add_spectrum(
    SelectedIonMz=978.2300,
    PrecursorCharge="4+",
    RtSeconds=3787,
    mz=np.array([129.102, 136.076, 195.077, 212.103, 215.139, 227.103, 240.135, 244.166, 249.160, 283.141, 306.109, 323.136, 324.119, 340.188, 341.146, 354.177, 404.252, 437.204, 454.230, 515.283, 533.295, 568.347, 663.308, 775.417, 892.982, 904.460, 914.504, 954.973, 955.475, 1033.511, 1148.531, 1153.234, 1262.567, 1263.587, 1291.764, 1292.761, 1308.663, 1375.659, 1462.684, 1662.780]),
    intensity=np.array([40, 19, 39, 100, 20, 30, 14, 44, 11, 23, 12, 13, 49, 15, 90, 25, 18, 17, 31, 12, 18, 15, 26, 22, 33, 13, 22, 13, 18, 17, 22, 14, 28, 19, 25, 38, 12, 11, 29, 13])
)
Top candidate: NPELPNAAQAQKEEQLKIDEAESLNDEELEEKEK at M+1, probability 90%
Modified residues: none; Matched intensity: 66%; Bond coverage: 13 of 33; From protein: SWI/SNF-related matrix-associated actin-dependent regulator of chromatin subfamily A member 5 (SMARCA5, O60264); Position in protein: 803-836; Observed mass: 3908.891 Da (M+1 peak); Order taken from the database: N1-P2, P5-E20, A21-E22, L29-E30, K32-K34
Assigned peaks: 129.102 [y1-H2O+], 195.077 [b2-NH3+], 212.103 [b2+], 227.103 [internal-PE], 283.141 [internal-PNA], 323.136 [b3-H2O+], 324.119 [b3-NH3+], 340.188 [internal-PEL], 341.146 [b3+], 354.177 [internal-PNAA], 404.252 [y3+], 437.204 [b4-NH3+], 454.230 [b4+], 515.283 [y4-H2O+], 533.295 [y4+], 775.417 [y6+], 904.460 [y7+], 1033.511 [y8+], 1148.531 [y9+], 1262.567 [y10+], 1375.659 [y11+], 1462.684 [y12+], 1662.780 [y14+]

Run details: The biological source of the sample is Homo sapiens. Sample conditions: clinical group: histologically normal; time: fetal; material: liver; extract: basic reversed-phase peptide fractionation; method: basic reversed-phase fractionation, LTQ Orbitrap Elite; fraction: 07. Digestion was done with trypsin. Acquired with HCD fragmentation.